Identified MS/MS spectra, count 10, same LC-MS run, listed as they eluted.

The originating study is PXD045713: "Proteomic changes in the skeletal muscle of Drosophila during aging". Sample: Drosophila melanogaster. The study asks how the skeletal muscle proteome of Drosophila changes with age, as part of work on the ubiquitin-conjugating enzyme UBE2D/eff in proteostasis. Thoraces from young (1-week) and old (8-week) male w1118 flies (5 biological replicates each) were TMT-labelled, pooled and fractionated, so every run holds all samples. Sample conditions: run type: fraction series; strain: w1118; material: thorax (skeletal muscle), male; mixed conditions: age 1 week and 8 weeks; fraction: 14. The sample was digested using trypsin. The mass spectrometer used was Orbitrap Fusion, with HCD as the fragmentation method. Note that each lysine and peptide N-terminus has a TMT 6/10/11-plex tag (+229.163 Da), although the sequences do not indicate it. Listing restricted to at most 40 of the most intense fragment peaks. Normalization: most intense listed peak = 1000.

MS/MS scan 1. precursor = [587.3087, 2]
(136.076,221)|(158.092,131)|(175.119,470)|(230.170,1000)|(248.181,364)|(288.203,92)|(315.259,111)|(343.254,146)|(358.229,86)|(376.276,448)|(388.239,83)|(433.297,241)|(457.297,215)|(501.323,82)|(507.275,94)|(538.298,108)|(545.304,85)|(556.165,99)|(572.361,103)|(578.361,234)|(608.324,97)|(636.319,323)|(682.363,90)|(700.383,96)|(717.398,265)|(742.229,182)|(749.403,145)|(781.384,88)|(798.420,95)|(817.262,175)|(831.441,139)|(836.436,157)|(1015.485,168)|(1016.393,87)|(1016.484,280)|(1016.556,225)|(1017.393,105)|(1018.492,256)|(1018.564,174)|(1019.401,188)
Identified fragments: 175.119 (y1), 538.298 (y4), 781.384 (y6), 507.275 (b2), 636.319 (b3), 749.403 (b4), 836.436 (b5), 158.092 (y1-NH3), 608.324 (a3), 136.076 (Y immonium), 230.170 (cleaved tag)
Shortlist:
1. YNELSYR (99%)

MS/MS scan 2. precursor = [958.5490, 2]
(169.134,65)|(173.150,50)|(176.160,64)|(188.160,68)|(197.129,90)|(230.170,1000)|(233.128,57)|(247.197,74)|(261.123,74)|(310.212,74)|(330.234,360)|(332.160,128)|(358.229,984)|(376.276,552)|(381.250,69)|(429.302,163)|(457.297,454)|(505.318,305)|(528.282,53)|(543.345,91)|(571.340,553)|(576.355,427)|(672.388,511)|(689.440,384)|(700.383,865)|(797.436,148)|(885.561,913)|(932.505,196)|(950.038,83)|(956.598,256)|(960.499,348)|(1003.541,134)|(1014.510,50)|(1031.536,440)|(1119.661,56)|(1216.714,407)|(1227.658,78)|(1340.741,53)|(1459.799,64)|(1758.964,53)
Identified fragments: 376.276 (y1), 505.318 (y2), 576.355 (y3), 689.440 (y4), 885.561 (y6), 956.598 (y7), 1119.661 (y8), 1216.714 (y9), 1459.799 (y11), 358.229 (b1), 457.297 (b2), 571.340 (b3), 700.383 (b4), 797.436 (b5), 960.499 (b6), 1031.536 (b7), 1227.658 (b9), 1340.741 (b10), 1014.510 (b7-NH3), 330.234 (a1), 429.302 (a2), 543.345 (a3), 672.388 (a4), 932.505 (a6), 1003.541 (a7), 950.038 (parent-NH3(2+)), 169.134 (int PV-CO), 197.129 (int PV), 233.128 (int PY-CO), 261.123 (int PY), 310.212 (int PVL), 332.160 (int PYA), 381.250 (int APVL), 528.282 (int PYAPV), 230.170 (cleaved tag)
Shortlist:
1. QVNEPYAPVLAEK (99%)

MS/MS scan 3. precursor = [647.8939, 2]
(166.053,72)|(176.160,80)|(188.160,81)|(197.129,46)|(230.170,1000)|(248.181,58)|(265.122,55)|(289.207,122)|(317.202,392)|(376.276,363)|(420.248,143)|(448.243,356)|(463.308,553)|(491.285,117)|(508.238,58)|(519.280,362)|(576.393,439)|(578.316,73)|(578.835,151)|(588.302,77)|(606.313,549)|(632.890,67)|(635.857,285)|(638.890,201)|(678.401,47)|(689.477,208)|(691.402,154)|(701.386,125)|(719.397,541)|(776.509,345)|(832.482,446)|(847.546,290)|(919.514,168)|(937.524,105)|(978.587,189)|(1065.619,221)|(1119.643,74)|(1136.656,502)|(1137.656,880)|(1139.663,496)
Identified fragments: 376.276 (y1), 463.308 (y2), 576.393 (y3), 689.477 (y4), 776.509 (y5), 847.546 (y6), 978.587 (y7), 317.202 (b1), 448.243 (b2), 519.280 (b3), 606.313 (b4), 719.397 (b5), 832.482 (b6), 919.514 (b7), 588.302 (b4-H2O), 701.386 (b5-H2O), 289.207 (a1), 420.248 (a2), 491.285 (a3), 578.316 (a4), 691.402 (a5), 638.890 (parent-H2O(2+)), 230.170 (cleaved tag)
Shortlist:
1. SMASLLSK (99%)

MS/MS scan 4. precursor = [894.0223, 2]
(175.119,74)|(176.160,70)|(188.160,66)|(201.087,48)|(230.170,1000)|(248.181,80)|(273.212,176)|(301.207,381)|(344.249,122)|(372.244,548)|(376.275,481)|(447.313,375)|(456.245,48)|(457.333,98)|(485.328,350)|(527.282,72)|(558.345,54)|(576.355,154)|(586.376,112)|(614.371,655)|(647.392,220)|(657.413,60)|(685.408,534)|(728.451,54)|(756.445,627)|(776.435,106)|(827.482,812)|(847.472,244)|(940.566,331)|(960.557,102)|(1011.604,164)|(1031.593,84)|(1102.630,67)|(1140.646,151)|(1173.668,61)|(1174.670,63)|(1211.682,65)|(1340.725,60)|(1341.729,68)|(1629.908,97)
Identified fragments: 376.275 (y1), 447.313 (y2), 576.355 (y3), 647.392 (y4), 776.435 (y5), 847.472 (y6), 960.557 (y7), 1031.593 (y8), 1102.630 (y9), 1173.668 (y10), 301.207 (b1), 372.244 (b2), 485.328 (b3), 614.371 (b4), 685.408 (b5), 756.445 (b6), 827.482 (b7), 940.566 (b8), 1011.604 (b9), 1140.646 (b10), 1211.682 (b11), 1340.725 (b12), 558.345 (y3-H2O), 273.212 (a1), 344.249 (a2), 457.333 (a3), 586.376 (a4), 657.413 (a5), 728.451 (a6), 201.087 (int EA), 230.170 (cleaved tag), 1174.670 (y10 13C), 1341.729 (b12 13C)
Shortlist:
1. AALEAAAIAEAEAK (99%)

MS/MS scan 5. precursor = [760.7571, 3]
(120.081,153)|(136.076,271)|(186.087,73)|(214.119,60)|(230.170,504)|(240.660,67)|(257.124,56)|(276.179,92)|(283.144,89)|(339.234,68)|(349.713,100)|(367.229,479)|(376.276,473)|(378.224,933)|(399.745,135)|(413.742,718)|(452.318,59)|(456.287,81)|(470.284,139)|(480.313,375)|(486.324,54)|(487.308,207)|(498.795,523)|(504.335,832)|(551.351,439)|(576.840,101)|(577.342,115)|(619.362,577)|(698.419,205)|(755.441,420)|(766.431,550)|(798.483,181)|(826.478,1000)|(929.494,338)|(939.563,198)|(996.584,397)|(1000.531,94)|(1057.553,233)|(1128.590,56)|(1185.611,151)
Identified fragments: 376.276 (y1), 504.335 (y2), 619.362 (y3), 766.431 (y4), 929.494 (y5), 1000.531 (y6), 1057.553 (y7), 1128.590 (y8), 1185.611 (y9), 367.229 (b1), 480.313 (b2), 240.660 (b2(2+)), 551.351 (b3), 276.179 (b3(2+)), 698.419 (b4), 349.713 (b4(2+)), 755.441 (b5), 378.224 (b5(2+)), 826.478 (b6), 413.742 (b6(2+)), 939.563 (b7), 470.284 (b7(2+)), 996.584 (b8), 498.795 (b8(2+)), 576.840 (b10(2+)), 486.324 (y2-H2O), 487.308 (y2-NH3), 339.234 (a1), 452.318 (a2), 798.483 (a6), 186.087 (int GAG), 214.119 (int GVG), 257.124 (int GAGA), 120.081 (F immonium), 136.076 (Y immonium), 230.170 (cleaved tag), 577.342 (b10(2+) 13C)
Shortlist:
1. HIAFGAIGVGAGAYFDQK (99%)

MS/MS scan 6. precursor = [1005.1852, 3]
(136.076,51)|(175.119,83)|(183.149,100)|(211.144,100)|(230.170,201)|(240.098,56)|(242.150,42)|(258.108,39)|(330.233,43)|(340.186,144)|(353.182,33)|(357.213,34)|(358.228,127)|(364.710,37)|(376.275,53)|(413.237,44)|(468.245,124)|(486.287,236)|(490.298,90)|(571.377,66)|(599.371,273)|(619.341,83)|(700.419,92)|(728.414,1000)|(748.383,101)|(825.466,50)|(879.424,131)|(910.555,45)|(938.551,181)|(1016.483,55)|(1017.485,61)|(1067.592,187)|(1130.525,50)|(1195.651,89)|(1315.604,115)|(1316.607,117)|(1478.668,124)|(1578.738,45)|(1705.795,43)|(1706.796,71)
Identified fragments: 175.119 (y1), 490.298 (y4), 619.341 (y5), 748.383 (y6), 879.424 (y7), 1016.483 (y8), 1130.525 (y9), 1315.604 (y11), 1478.668 (y12), 1705.795 (y15), 358.228 (b1), 486.287 (b2), 599.371 (b3), 728.414 (b4), 825.466 (b5), 938.551 (b6), 1067.592 (b7), 1195.651 (b8), 330.233 (a1), 571.377 (a3), 700.419 (a4), 910.555 (a6), 183.149 (int PL-CO), 211.144 (int PL), 240.098 (int EQ-H2O), 242.150 (int QL), 258.108 (int EQ), 340.186 (int LEP), 468.245 (int QLEP), 136.076 (Y immonium), 230.170 (cleaved tag), 1017.485 (y8 13C), 1316.607 (y11 13C), 1706.796 (y15 13C)
Shortlist:
1. QQLEPLEQLGAVYGQNHMEETLTR (99%)

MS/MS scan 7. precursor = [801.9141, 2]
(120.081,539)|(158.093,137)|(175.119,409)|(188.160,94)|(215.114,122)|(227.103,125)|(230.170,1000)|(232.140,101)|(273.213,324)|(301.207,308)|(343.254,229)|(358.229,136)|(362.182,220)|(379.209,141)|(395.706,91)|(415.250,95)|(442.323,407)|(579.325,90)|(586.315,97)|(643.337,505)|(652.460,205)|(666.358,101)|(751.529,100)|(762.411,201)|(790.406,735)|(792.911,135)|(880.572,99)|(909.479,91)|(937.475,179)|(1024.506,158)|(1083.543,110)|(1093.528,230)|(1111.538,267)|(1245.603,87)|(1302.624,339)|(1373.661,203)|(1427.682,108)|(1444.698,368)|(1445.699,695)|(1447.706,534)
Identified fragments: 175.119 (y1), 232.140 (y2), 379.209 (y3), 579.325 (y5), 666.358 (y6), 1245.603 (y13), 1302.624 (y14), 301.207 (b1), 358.229 (b2), 415.250 (b3), 586.315 (b6), 643.337 (b7), 790.406 (b8), 937.475 (b9), 1024.506 (b10), 1111.538 (b11), 158.093 (y1-NH3), 215.114 (y2-NH3), 362.182 (y3-NH3), 1093.528 (b11-H2O), 273.213 (a1), 762.411 (a8), 909.479 (a9), 1083.543 (a11), 792.911 (parent-H2O(2+)), 120.081 (F immonium), 230.170 (cleaved tag)
Shortlist:
1. AGGGGGGFFSSIFGR (99%)

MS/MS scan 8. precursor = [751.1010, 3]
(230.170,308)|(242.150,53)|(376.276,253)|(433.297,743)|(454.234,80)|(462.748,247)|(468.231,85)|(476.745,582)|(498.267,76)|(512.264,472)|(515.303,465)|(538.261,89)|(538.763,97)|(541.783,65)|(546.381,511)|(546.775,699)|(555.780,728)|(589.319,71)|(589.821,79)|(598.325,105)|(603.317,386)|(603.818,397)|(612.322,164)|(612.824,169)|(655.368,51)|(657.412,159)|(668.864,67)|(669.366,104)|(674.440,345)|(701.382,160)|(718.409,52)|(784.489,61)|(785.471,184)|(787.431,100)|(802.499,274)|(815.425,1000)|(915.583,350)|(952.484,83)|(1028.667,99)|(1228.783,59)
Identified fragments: 376.276 (y1), 433.297 (y2), 546.381 (y3), 674.440 (y4), 802.499 (y5), 915.583 (y6), 1028.667 (y7), 1228.783 (y9), 515.303 (b3), 701.382 (b4), 815.425 (b5), 952.484 (b6), 476.745 (b6(2+)), 512.264 (b7(2+)), 555.780 (b8(2+)), 612.322 (b9(2+)), 668.864 (b10(2+)), 657.412 (y4-NH3), 785.471 (y5-NH3), 468.231 (b6-NH3(2+)), 546.775 (b8-H2O(2+)), 603.317 (b9-H2O(2+)), 787.431 (a5), 242.150 (int LQ), 230.170 (cleaved tag), 603.818 (b9-H2O(2+) 13C), 612.824 (b9(2+) 13C), 669.366 (b10(2+) 13C)
Shortlist:
1. GLDWNHASLILQQLGK (99%)

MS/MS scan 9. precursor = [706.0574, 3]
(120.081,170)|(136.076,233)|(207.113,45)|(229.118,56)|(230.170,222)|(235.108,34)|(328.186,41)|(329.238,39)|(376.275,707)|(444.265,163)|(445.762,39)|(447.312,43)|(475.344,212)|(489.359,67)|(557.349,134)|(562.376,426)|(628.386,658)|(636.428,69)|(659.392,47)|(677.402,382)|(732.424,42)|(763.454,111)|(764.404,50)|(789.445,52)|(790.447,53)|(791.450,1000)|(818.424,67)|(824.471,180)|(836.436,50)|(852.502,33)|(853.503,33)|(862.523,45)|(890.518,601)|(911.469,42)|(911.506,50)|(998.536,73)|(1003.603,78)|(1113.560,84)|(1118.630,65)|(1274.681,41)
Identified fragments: 376.275 (y1), 475.344 (y2), 562.376 (y3), 677.402 (y4), 824.471 (y5), 911.506 (y6), 998.536 (y7), 1113.560 (y8), 329.238 (b1), 444.265 (b2), 557.349 (b3), 628.386 (b4), 791.450 (b5), 890.518 (b6), 1003.603 (b7), 1118.630 (b8), 659.392 (y4-H2O), 1274.681 (b10-H2O), 763.454 (a5), 862.523 (a6), 207.113 (int AY-CO), 229.118 (int DI), 235.108 (int AY), 328.186 (int VID), 120.081 (F immonium), 136.076 (Y immonium), 230.170 (cleaved tag)
Shortlist:
1. VDIAYVIDSSFDSVK (99%)

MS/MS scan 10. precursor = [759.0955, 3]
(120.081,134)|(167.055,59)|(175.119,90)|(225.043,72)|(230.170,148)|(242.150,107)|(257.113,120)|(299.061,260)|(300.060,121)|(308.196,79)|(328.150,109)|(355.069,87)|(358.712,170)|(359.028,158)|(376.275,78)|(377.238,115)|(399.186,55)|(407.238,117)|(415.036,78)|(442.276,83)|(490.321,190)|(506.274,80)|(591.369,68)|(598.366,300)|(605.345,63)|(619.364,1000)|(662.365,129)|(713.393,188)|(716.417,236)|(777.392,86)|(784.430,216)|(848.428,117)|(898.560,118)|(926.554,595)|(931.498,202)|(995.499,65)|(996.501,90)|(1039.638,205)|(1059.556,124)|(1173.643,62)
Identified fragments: 175.119 (y1), 506.274 (y4), 605.345 (y5), 662.365 (y6), 777.392 (y7), 848.428 (y8), 995.499 (y9), 377.238 (b1), 490.321 (b2), 619.364 (b3), 716.417 (b4), 926.554 (b6), 1039.638 (b7), 442.276 (y4-CH4SO), 598.366 (y6-CH4SO), 713.393 (y7-CH4SO), 784.430 (y8-CH4SO), 931.498 (y9-CH4SO), 1059.556 (y10-CH4SO), 591.369 (a3), 898.560 (a6), 242.150 (int LQ), 308.196 (int PPL), 120.081 (F immonium), 230.170 (cleaved tag)
Shortlist:
1. FLEPPLILQFADGVAM[Oxidation]LR (99%)